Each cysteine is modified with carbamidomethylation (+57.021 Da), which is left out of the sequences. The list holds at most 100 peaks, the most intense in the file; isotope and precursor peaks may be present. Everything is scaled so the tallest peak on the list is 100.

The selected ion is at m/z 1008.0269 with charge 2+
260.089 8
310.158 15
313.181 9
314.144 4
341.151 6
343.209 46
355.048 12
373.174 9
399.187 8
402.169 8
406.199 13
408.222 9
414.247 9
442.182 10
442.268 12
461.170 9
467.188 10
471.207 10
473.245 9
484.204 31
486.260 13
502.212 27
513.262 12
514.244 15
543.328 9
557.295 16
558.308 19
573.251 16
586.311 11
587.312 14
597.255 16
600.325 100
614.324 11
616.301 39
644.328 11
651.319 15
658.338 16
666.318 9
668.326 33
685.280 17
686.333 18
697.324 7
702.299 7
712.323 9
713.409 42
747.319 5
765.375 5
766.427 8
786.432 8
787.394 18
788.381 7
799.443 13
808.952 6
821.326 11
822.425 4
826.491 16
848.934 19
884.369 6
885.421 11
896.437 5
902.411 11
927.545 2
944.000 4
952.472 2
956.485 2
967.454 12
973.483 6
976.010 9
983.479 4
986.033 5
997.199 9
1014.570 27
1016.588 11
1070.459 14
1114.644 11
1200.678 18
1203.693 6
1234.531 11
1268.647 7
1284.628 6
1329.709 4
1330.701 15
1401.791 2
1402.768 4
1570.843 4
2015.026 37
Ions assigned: 260.089 int DSG, 343.209 y3, 373.174 int LDSG, 414.247 y4, 484.204 b5-H2O, 502.212 b5, 600.325 y5, 658.338 a7, 668.326 b7-H2O, 686.333 b7, 713.409 y6, 826.491 y7, 902.411 b9, 927.545 y8, 983.479 b10-H2O, 1014.570 y9, 1200.678 y11, 1284.628 b13-H2O, 1329.709 y12, 1570.843 y15
Sequences that fit:
1. ELDSGLAESVSTLIWAAPR | 0.99
Modified residues: none; Precursor mass error: +1.1 ppm; Intensity explained: 38%; Backbone bonds with an ion: 12 of 18; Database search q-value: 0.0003; Organism: Homo sapiens; Measured neutral mass: 2014.039 Da; Order taken from the database: E1-S4, L6-A7, A17-R19

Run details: The sample under study is from Homo sapiens. Experimental condition: strain: Caco-2; material: cells. The proteins were cleaved with trypsin. Acquisition was done on Q Exactive. Where isotope peaks gave a fragment's charge, it was converted to its singly charged m/z.